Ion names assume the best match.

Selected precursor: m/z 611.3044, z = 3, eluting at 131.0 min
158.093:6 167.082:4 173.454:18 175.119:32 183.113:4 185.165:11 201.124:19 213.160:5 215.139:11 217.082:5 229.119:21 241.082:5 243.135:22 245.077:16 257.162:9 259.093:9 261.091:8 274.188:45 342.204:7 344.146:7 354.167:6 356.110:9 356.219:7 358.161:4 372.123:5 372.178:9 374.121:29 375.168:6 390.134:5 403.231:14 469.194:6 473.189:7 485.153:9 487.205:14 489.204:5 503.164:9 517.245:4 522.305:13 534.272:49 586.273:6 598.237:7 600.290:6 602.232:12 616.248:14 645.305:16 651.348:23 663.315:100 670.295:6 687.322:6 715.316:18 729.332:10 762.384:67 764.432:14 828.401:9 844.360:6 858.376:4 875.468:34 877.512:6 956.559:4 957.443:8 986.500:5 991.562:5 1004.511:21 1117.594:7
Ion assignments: y1 (175.119), y2 (274.188), y3 (403.231), y4 (534.272), y5 (663.315), y6 (762.384), y7 (875.468), y8 (1004.511), y9 (1117.594), b2 (229.119), b3 (344.146), b4 (473.189), b5 (602.232), b6 (715.316), b7 (828.401), b8 (957.443), y1-17 (158.093), y2-17 (257.162), y4-17 (517.245), y5-18 (645.305), y8-18 (986.500), a2 (201.124), a6 (687.322), int LV-28 (185.165), int LV (213.160), int EL-28 (215.139), int ED-28 (217.082), int EE-18 (241.082), int EL (243.135), int ED (245.077), int EE (259.093), int EM (261.091), int ELV (342.204), int EEL-18 (354.167), int EDE-18 (356.110), int ELL (356.219), int EME-18 (372.123), int EEL (372.178), int EDE (374.121), int EME (390.134), int DEEL (487.205), int VEME (489.204), int EDEE (503.164)
Suggested sequence: VEDEELLELVEMEVR [very strong]
Modifications: none
Calculated monoisotopic mass: 1830.8921 Da
Precursor error: -0.4 ppm
Cleavages seen: 13 of 14
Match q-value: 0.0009
Organism: Fusobacterium nucleatum
Termini: one end was not made by the enzyme
Residues the ladder does not order: V1-E2

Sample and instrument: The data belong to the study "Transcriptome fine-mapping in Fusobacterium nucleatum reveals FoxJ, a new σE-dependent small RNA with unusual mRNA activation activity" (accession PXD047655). Sample organism: Fusobacterium nucleatum subsp. nucleatum ATCC 23726. Conditions of this sample: strain: ATCC 23726; material: cells; genome: NZ_CP028109.1. The digest was prepared with trypsin. Instrument = Orbitrap Fusion; fragmentation = HCD.